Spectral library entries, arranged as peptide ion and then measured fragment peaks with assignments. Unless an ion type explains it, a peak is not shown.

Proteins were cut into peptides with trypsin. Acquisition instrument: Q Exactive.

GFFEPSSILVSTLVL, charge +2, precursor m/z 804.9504
120.081 100 immonium F
132.102 6 y1+
173.129 11 int(SI-CO)
177.103 21 a2+
201.124 13 int(SI)
205.098 22 b2+
213.160 14 y2-H2O+
231.171 39 y2+
277.118 37 int(FE)
284.161 6 int(STL-H2O)
302.171 12 int(STL)
352.165 34 b3+
401.241 16 int(SSIL)
453.215 7 a4+
481.208 22 b4+
498.294 14 int(PSSIL)
597.361 24 int(PSSILV)
847.395 5 b8-H2O+
865.416 12 b8+
978.496 17 b9+
1077.560 7 b10+
Chance of being right: 0.99